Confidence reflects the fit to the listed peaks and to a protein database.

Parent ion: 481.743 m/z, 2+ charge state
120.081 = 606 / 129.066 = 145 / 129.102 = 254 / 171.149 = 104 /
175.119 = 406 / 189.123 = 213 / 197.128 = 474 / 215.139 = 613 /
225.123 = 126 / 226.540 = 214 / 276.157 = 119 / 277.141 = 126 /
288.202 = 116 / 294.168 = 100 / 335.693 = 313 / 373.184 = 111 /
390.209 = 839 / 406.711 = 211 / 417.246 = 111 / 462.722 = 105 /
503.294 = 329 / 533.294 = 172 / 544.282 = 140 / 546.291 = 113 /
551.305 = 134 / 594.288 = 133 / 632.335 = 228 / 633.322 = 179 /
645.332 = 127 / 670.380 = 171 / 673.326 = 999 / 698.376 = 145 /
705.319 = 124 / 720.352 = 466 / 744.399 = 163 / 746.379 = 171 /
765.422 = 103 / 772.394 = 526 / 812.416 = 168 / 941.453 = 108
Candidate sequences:
- EISSEEIR	near certain, 99%
Explained intensity: 21%
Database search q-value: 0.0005
From protein: Adenine specific DNA methylase Mod (Ferpe_0568, H9UB09)
Residues: 202-209
Species: Fervidobacterium pennivorans
Precursor neutral mass: 961.471 Da
Residues whose order the peaks leave open: E1-I2
Assignments:
120.081 = 606 <n/a> / 129.066 = 145 <n/a> / 129.102 = 254 <n/a> / 171.149 = 104 <n/a> /
175.119 = 406 <y1> / 189.123 = 213 <n/a> / 197.128 = 474 <n/a> / 215.139 = 613 <a2> /
225.123 = 126 <b2-H2O> / 226.540 = 214 <n/a> / 276.157 = 119 <n/a> / 277.141 = 126 <n/a> /
288.202 = 116 <y2> / 294.168 = 100 <n/a> / 335.693 = 313 <n/a> / 373.184 = 111 <n/a> /
390.209 = 839 <n/a> / 406.711 = 211 <n/a> / 417.246 = 111 <y3> / 462.722 = 105 <n/a> /
503.294 = 329 <n/a> / 533.294 = 172 <n/a> / 544.282 = 140 <n/a> / 546.291 = 113 <y4> /
551.305 = 134 <n/a> / 594.288 = 133 <n/a> / 632.335 = 228 <n/a> / 633.322 = 179 <y5> /
645.332 = 127 <n/a> / 670.380 = 171 <n/a> / 673.326 = 999 <n/a> / 698.376 = 145 <n/a> /
705.319 = 124 <n/a> / 720.352 = 466 <y6> / 744.399 = 163 <n/a> / 746.379 = 171 <n/a> /
765.422 = 103 <n/a> / 772.394 = 526 <n/a> / 812.416 = 168 <n/a> / 941.453 = 108 <n/a>
Probably co-isolated: HRIGSFNEISQR (3+), giving 294.168 is b2; 390.209 is y3; 503.294 is y4; 551.305 is b5; 632.335 is y5; 698.376 is b6; 746.379 is y6; 812.416 is b7; 941.453 is b8

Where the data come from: The origin of the sample is Fervidobacterium pennivorans DSM 9078. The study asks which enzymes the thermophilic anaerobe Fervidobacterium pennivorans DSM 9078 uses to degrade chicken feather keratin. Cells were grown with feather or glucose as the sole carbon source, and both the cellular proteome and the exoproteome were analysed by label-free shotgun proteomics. Peptides were generated by digestion with trypsin. The mass spectrometer used for acquisition was Orbitrap Exploris 480.